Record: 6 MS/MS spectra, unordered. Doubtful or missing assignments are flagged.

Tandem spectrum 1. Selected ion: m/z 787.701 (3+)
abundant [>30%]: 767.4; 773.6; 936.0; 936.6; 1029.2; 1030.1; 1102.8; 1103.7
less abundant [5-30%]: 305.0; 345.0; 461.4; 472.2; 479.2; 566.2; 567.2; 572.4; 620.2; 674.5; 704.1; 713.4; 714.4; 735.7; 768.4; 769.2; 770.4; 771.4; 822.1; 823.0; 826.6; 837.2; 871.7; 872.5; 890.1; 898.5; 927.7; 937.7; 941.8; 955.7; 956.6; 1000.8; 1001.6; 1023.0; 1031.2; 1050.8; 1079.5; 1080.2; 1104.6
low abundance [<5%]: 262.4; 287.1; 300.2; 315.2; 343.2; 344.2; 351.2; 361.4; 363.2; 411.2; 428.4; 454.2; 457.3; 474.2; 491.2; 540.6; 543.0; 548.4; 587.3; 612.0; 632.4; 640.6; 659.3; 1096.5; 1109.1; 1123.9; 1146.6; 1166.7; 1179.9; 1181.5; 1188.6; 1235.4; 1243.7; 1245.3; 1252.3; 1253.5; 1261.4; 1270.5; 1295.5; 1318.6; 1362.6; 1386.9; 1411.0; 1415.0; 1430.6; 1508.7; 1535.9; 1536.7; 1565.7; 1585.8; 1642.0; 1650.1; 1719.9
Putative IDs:
1. [Carbamyl]-NFGEEVDDESLKELFSQFGK, 0.60
Measured neutral mass: 2360.081 Da
Interpreted peaks:
1102.8 → y(19)^2
1029.2 → y(18)^2
936.0 → y(16)^2
713.4 → y(6)
735.7 → y(19)^3
822.1 → y(14)^2
871.7 → y(15)^2
566.2 → y(5)
898.5 → b(15)^2
1000.8 → y(17)^2
955.7 → y(8)
714.4 → y(6)+i
479.2 → y(4)
620.2 → b(5)
1079.5 → b(18)^2
826.6 → y(7)
704.1 → b(12)^2
305.0 → b(2)
567.2 → y(5)+i
351.2 → y(3)
344.2 → b(3)-18
491.2 → b(4)
287.1 → b(2)-18
474.2 → b(4)-17

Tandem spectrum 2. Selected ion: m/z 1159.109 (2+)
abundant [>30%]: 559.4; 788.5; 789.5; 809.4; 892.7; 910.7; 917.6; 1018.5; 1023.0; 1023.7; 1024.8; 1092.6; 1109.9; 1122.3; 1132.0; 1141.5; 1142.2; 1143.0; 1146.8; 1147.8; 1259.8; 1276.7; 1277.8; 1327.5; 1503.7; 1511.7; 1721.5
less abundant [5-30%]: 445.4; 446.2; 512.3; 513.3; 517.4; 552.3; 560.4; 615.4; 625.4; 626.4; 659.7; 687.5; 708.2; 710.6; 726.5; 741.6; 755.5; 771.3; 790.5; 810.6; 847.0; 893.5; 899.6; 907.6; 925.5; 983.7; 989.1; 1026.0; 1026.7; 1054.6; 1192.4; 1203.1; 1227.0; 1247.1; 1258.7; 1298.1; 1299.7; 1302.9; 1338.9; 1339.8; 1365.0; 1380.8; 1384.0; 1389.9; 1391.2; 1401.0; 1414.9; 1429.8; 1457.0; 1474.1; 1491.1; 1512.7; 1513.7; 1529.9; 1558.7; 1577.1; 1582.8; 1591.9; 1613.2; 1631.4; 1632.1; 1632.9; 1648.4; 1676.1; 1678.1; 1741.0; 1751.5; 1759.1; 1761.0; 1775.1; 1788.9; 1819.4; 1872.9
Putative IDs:
1. [Carbamyl]-LLEIITTTIEETETQNQGIK, 0.85
PTMs: carbamylation on the N-terminus
Calculated mass: 2316.2060 Da
Backbone bonds with an ion: 12 of 19
Species: Homo sapiens
Measured neutral mass: 2316.203 Da
Interpreted peaks:
1023.7 → b(9)-18
788.5 → y(7)
1276.7 → y(11)
910.7 → b(8)-18
1024.8 → b(9)-18+i
917.6 → y(8)
1147.8 → y(10)
789.5 → y(7)+i
1277.8 → y(11)+i
559.4 → y(5)
1018.5 → y(9)
1389.9 → y(12)
687.5 → y(6)
1299.7 → b(11)
1401.0 → b(12)
1258.7 → y(11)-18
899.6 → y(8)-18
847.0 → y(15)^2
625.4 → b(5)
726.5 → b(6)
1591.9 → y(14)
560.4 → y(5)+i
1529.9 → b(13)
445.4 → y(4)
1788.9 → y(16)-17
512.3 → b(4)
1872.9 → b(16)
1759.1 → b(15)
1741.0 → b(15)-18

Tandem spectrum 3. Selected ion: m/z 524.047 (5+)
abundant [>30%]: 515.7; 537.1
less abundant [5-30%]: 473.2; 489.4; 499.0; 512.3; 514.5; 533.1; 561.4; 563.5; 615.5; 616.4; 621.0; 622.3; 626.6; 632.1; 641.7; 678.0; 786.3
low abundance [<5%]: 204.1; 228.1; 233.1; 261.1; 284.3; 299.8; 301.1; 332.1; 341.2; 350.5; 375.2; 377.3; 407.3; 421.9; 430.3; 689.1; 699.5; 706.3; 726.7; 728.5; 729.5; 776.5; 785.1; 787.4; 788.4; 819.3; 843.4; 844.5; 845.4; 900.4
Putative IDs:
1. [Carbamyl]-ADKDYHFKVDNDENEHQLSLR, 0.30
Measured neutral mass: 2615.199 Da
Interpreted peaks:
515.7 → b(8)-18^2
473.2 → b(4)
615.5 → y(15)^3
632.1 → b(10)^2
499.0 → y(8)^2
678.0 → y(11)^2
621.0 → y(10)^2
563.5 → y(9)^2
375.2 → y(3)
689.1 → b(11)^2
377.3 → y(6)^2

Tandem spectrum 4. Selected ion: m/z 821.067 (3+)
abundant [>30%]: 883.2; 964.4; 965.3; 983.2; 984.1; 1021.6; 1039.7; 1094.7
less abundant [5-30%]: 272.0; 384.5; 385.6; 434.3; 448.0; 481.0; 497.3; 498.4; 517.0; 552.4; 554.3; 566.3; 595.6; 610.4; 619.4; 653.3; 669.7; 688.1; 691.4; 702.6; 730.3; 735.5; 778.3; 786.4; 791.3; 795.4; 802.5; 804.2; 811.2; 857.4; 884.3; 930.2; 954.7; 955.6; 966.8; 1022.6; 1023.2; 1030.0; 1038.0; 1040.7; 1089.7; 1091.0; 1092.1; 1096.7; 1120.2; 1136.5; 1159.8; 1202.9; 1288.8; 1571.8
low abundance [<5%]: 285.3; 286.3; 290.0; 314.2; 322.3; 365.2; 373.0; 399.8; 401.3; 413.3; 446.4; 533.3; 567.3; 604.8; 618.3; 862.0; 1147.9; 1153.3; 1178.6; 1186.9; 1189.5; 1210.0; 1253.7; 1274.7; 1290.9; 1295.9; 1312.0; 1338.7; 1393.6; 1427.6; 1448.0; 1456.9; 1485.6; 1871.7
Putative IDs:
1. [Carbamyl]-GALVLGYEGWLAGYQMNFETAK, 0.40
Measured neutral mass: 2460.179 Da
Interpreted peaks:
983.2 → y(17)^2
1039.7 → y(18)^2
954.7 → y(16)^2
811.2 → b(15)^2
802.5 → b(15)-18^2
497.3 → b(5)
566.3 → y(9)^2
554.3 → b(6)
691.4 → y(6)-18
448.0 → y(4)
285.3 → b(3)

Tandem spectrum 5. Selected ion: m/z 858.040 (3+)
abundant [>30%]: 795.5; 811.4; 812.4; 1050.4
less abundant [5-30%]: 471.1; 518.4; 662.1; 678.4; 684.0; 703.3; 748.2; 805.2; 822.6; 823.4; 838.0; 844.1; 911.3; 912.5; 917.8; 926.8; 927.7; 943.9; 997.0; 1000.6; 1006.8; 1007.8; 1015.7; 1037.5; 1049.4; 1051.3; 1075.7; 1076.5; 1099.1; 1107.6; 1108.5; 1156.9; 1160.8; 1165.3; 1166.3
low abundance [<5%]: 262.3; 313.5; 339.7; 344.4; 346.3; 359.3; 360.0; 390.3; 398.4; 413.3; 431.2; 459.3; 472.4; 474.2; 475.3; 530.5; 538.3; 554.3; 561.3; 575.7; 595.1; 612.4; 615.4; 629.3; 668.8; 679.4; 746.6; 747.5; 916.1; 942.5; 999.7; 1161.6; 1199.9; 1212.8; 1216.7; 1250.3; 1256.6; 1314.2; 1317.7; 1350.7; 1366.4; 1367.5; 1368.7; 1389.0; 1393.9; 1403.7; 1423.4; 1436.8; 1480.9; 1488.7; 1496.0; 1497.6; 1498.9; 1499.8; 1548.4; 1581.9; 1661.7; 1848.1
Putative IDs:
1. [Carbamyl]-SLDDSC[Carbamidomethyl]SQLTSFLYSFC[Carbamidomethyl]QQSR, 0.85
PTMs: carbamylation on the N-terminus, carbamidomethylation on C6 and carbamidomethylation on C17
Calculated mass: 2571.1006 Da
Backbone bonds with an ion: 12 of 20
Measured neutral mass: 2571.098 Da
Interpreted peaks:
1050.4 → y(17)^2
1107.6 → y(18)^2
1165.3 → y(19)^2
678.4 → y(5)
926.8 → y(15)^2
1006.8 → y(16)^2
1075.7 → y(8)
912.5 → y(7)
684.0 → b(12)-18^2
518.4 → y(4)
538.3 → y(8)^2
390.3 → y(3)
679.4 → y(5)+i
595.1 → y(9)^2
262.3 → y(2)
1212.8 → y(20)-18^2
474.2 → b(4)
561.3 → b(5)

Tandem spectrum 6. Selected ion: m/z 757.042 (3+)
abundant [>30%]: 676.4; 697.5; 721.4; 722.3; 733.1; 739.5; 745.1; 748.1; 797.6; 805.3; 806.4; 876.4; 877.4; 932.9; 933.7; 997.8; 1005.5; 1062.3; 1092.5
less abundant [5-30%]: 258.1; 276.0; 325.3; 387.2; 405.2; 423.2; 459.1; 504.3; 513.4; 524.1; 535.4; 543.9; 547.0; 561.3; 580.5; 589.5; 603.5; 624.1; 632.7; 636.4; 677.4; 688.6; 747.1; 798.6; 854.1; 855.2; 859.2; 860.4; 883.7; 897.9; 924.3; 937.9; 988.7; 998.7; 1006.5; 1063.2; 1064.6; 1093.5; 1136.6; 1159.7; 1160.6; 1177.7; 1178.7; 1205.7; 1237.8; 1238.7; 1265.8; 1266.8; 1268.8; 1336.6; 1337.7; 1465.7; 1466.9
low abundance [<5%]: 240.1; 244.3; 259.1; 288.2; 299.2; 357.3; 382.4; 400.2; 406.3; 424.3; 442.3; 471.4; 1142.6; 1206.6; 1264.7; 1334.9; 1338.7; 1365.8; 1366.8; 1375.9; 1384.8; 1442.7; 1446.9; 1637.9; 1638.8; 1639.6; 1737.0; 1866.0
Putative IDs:
1. EVKPVGPDLELSEAEN[Deamidated]GVEEK, 0.98
PTMs: deamidation on N16
Calculated mass: 2268.1009 Da
Backbone bonds with an ion: 13 of 20
Species: Homo sapiens
Measured neutral mass: 2268.104 Da
Interpreted peaks:
805.3 → y(7)
876.4 → y(8)
676.4 → y(6)
997.8 → b(19)^2
733.1 → b(14)^2
797.6 → b(15)^2
1092.5 → y(10)
932.9 → b(18)^2
806.4 → y(7)+i
877.4 → y(8)+i
1062.3 → b(20)^2
1005.5 → y(9)
697.5 → b(13)^2
677.4 → y(6)+i
688.6 → b(13)-18^2
1093.5 → y(10)+i
589.5 → b(11)^2
387.2 → y(3)-18
1006.5 → y(9)+i
405.2 → y(3)
624.1 → b(12)-18^2
883.7 → b(17)^2
504.3 → y(4)
603.5 → y(11)^2
855.2 → b(16)^2
632.7 → b(12)^2
547.0 → y(10)^2
924.3 → b(18)-18^2
988.7 → b(19)-18^2
1064.6 → b(10)
1159.7 → b(11)-18
859.2 → y(16)^2
580.5 → b(11)-18^2
535.4 → b(5)-18
561.3 → y(5)
1205.7 → y(11)
1177.7 → b(11)
258.1 → y(2)-18
406.3 → y(3)+i
1206.6 → y(11)+i
1264.7 → b(12)
357.3 → b(3)

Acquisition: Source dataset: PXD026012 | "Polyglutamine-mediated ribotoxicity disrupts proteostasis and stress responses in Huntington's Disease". The study's record names Homo sapiens and Mus musculus. Digestion was done with trypsin. Fragments were measured at unit resolution, so match them within 0.5 m/z.